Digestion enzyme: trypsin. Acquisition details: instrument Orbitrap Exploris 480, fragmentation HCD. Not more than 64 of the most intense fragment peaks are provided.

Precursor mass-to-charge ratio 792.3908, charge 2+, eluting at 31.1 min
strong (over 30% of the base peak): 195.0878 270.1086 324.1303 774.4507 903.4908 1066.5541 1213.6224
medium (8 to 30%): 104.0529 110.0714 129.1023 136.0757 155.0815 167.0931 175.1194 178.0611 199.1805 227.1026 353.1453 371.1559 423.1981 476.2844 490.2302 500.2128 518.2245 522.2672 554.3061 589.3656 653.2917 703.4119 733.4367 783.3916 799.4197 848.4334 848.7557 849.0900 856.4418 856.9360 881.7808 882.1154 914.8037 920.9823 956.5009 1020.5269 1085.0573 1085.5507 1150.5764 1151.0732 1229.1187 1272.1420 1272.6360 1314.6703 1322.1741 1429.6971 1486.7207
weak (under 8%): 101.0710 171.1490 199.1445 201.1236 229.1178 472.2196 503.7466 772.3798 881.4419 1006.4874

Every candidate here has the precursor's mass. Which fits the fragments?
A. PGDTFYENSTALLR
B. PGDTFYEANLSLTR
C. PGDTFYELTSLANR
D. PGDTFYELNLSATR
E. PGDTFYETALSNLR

The answer is B. A count of matched b and y ions gives 12 for A, 15 for B, 12 for C, 12 for D and 12 for E.

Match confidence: 99%
Fragment matches: y(1) 175.1194 | y(4) 476.2844 | y(5) 589.3656 | y(6) 703.4119 | y(7) 774.4507 | y(8) 903.4908 | y(9) 1066.5541 | y(10) 1213.6224 | y(11) 1314.6703 | y(12) 1429.6971 | y(13) 1486.7207 | b(2) 155.0815 | b(3) 270.1086 | b(4) 371.1559 | b(5) 518.2245 | b(4)-H2O 353.1453 | b(5)-H2O 500.2128 | a(5) 490.2302 | parent-H2O++ 783.3916 | LS internal 201.1236 | imm(Y) 136.0757